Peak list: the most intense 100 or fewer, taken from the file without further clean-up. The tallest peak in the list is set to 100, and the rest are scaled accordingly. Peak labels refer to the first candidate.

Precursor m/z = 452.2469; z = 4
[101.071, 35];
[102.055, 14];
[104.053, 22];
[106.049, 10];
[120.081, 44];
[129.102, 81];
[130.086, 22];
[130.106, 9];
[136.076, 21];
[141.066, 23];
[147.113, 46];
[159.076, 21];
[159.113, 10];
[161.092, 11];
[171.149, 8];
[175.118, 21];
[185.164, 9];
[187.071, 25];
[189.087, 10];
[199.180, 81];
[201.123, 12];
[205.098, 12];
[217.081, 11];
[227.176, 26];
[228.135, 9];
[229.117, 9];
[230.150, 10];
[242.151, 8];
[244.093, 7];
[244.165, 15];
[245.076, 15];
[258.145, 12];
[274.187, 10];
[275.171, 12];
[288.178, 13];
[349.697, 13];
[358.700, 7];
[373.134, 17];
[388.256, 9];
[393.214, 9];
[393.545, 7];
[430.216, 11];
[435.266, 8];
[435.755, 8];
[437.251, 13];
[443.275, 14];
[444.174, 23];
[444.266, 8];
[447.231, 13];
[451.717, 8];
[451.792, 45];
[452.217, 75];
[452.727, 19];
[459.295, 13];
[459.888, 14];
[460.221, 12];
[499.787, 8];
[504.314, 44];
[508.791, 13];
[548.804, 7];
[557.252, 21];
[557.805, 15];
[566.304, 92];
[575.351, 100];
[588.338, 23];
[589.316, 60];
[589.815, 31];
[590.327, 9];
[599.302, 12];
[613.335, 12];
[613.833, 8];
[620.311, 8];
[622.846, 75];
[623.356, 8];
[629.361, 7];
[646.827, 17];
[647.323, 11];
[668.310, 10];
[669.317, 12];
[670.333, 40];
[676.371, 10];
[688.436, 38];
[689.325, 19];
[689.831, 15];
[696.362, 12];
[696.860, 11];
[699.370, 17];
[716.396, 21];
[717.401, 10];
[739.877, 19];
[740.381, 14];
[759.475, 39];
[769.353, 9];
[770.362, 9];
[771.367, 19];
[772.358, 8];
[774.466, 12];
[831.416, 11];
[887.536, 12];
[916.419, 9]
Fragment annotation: y1 +K 147.113, y9++ 589.316, y9+++ 393.214, y10++ +D 646.827, y11++ +V 696.362, y12++ +S 739.877, b2 +LL 227.176, y1-H2O 129.102, y1-NH3 130.086, y2-H2O 258.145, a2 199.180, immonium E 102.055, immonium Y 136.076, y1-H2O iso1 130.106, y9+++ iso1 393.545, y9++ iso1 589.815, y10++ iso1 647.323, y11++ iso1 696.860, y12++ iso1 740.381
Assignment: LLTSVDPYEKERVEK
Reliability: 0.99
Modifications: none
Calculated mass: 1804.9571 Da
Error: +0.8 ppm
Matched intensity: 25%
Bonds covered: 6 of 14
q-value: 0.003
Measured neutral mass: 1804.958 Da
Order not shown by the fragments: P7-E14

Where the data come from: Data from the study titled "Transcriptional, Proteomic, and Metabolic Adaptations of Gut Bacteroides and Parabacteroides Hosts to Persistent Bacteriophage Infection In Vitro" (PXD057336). The study asks how gut Bacteroides and Parabacteroides hosts adapt to persistent phage infection (crAss-like and other phages), allowing phage and host to coexist. Four phage-host pairs were serially co-cultured with phage, or without phage as controls, for 5 days in FAB medium, with 4 biological replicates each. Cell pellets and culture supernatants were collected at mid-log phase on day 5 for proteomics. Protease used: trypsin. Instrument: Orbitrap Exploris 480, HCD.